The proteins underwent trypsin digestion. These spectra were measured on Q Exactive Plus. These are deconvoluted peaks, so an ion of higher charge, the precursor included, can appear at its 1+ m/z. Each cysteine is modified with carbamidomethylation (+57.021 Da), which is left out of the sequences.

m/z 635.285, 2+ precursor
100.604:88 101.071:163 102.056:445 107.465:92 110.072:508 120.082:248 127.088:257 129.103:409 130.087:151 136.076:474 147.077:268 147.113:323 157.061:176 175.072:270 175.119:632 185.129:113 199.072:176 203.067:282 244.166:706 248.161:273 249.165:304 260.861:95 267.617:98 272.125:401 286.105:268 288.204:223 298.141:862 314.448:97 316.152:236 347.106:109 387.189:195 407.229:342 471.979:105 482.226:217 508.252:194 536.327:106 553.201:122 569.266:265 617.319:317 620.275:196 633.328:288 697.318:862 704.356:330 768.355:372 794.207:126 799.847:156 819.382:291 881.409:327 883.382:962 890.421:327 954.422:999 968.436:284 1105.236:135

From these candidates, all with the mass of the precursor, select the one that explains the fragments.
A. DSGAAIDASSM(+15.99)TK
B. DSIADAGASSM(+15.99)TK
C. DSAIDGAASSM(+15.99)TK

B, which is DSIADAGASSM(+15.99)TK. Matching the b and y ions to the spectrum gives 5 for A, 11 for B and 8 for C.

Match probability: 0.99
Marked peaks:
y1-H2O: 129.103
y1-NH3: 130.087
y1: 147.113
a2: 175.072
b2: 203.067
y2: 248.161
b3-H2O: 298.141
b3: 316.152
b4: 387.189
y4: 482.226
y5: 569.266
y7: 697.318
y8-CH4SO: 704.356
y8: 768.355
y9-CH4SO: 819.382
y9: 883.382
y10-CH4SO: 890.421
y10: 954.422